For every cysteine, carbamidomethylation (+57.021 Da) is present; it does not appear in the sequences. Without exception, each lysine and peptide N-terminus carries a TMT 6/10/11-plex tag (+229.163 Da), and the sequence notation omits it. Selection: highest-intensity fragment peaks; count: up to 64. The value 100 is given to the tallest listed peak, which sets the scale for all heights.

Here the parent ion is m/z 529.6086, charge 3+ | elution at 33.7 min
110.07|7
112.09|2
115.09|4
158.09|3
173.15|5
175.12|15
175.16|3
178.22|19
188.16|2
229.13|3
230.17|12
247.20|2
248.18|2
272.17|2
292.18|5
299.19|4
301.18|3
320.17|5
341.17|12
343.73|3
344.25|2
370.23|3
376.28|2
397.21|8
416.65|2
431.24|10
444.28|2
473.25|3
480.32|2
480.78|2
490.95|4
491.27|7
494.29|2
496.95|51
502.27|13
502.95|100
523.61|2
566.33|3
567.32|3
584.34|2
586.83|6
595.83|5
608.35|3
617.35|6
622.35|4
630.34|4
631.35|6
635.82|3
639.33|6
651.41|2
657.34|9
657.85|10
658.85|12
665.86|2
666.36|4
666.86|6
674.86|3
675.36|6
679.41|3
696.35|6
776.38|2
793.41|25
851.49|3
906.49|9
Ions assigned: y1 = 175.12 | y5 = 431.24 | y6 = 502.27 | y7 = 639.33 | y7(2+) = 320.17 | y8 = 696.35 | y9 = 793.41 | y9(2+) = 397.21 | y10 = 906.49 | y13(2+) = 595.83 | b4(2+) = 341.17 | b11(2+) = 635.82 | y1-NH3 = 158.09 | y2-NH3 = 229.13 | y9-NH3 = 776.38 | b2-H3PO4 = 370.23 | b4-H3PO4(2+) = 292.18 | b8-H3PO4(2+) = 494.29 | b11-H3PO4(2+) = 586.83 | b12-H3PO4(2+) = 622.35 | prec-H3PO4(3+) = 496.95 | prec-H2O(3+) = 523.61 | immonium H = 110.07 | immonium R-NH3 = 112.09 | tag ion = 230.17
Leading candidate: S(+79.97)AGRLPGHAGGAAR (0.99)
Mass error: -0.1 ppm
Matched intensity: 45%
Backbone bonds with an ion: 9 of 13
Source protein: Tumor suppressor ARF (Cdkn2a, Q64364)
Position in protein: 99-112
Species: Mus musculus
Stretches of unproven order: A2-R4

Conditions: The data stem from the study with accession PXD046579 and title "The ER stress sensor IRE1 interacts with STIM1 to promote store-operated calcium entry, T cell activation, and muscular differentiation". Sampled organism(s): Mus musculus. Lysis, trypsin digestion, TMT labelling, pooling, Fe-NTA phosphopeptide enrichment; nanoLC C18 180 min gradient on Orbitrap Fusion Lumos, DDA with HCD MS2 in Orbitrap. The sample: strain: mouse embryonic fibroblasts; material: cells; medium: 25 mM glucose medium; extract: Fe-NTA phosphopeptide enrichment; mixed genotypes: IRE1 knockout and IRE1 knockout with IRE1-HA re-expression. The enzyme used for digestion was trypsin. Spectra from Orbitrap Fusion Lumos, fragmentation method HCD.